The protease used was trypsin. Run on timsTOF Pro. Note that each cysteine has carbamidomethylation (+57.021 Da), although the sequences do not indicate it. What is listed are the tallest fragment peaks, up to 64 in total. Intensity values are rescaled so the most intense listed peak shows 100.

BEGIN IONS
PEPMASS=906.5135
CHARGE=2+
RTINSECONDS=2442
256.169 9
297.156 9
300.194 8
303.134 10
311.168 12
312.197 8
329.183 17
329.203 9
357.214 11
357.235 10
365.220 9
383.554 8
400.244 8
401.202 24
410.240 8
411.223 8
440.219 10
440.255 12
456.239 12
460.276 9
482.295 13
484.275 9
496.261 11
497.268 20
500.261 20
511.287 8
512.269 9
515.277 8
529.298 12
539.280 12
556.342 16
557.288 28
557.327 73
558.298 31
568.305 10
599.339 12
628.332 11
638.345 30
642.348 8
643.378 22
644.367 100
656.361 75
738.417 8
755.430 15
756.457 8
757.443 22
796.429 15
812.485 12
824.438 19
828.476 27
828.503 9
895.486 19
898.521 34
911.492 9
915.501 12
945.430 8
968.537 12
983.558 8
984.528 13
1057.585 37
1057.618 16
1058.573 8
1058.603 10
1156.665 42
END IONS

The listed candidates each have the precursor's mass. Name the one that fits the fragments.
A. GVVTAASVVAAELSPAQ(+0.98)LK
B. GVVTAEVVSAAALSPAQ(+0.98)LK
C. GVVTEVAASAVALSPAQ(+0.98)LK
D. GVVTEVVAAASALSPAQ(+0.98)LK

B, which is GVVTAEVVSAAALSPAQ(+0.98)LK. Totals of matched b and y ions: 7 for A, 14 for B, 10 for C and 12 for D.

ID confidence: very likely
Annotation:
460.276 y4
557.327 y5
644.367 y6
757.443 y7
828.476 y8
1057.585 y11
529.298 y11(2+)
1156.665 y12
256.169 b3
357.214 b4
557.288 b6
656.361 b7
755.430 b8
984.528 b11
410.240 b5-18
539.280 b6-18
638.345 b7-18
824.438 b9-18
895.486 b10-18
300.194 VVT internal
329.183 VSAA internal
401.202 VTAE internal
411.223 PAQ(+0.98)L internal